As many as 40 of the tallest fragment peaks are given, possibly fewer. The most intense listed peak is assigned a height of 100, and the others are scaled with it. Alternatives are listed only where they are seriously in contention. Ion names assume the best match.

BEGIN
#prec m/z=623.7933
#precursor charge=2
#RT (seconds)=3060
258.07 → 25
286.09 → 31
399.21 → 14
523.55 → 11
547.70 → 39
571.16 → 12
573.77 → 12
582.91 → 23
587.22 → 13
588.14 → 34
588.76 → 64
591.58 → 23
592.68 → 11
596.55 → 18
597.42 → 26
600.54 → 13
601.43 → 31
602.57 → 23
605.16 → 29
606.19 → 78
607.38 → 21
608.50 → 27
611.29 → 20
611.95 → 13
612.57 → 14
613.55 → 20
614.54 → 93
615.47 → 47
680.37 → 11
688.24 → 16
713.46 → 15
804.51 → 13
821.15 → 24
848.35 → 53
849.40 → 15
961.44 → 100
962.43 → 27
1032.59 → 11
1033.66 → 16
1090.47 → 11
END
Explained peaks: 961.44 y8 | 614.54 prec-H2O^2 | 848.35 y7 | 601.43 y5 | 286.09 b2 | 962.43 y8 M+1 | 258.07 a2 | 688.24 y6 | 849.40 y7 M+1 | 399.21 b3 | 1090.47 y9
Plausible peptides:
1. (cam)-VELC(cam)SFSGYK (fair)
2. VE(cam)LC(cam)SFSGYK (speculative)
The site of the modification is ambiguous.
Observed mass: 1245.572 Da

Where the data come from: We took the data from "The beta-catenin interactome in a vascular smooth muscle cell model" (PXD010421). This one is from Rattus norvegicus. The sample: strain: A10 (ATCC CRL-1476); material: aortic vascular smooth muscle cells; medium: high glucose DMEM with 10% fetal bovine serum; treatment: rabbit serum control pull-down; extract: immunoprecipitate eluate. Proteins were proteolysed with trypsin. Note that the data were acquired on LTQ Orbitrap Elite with CID fragmentation. Expect fragment mass errors of up to 0.5 m/z.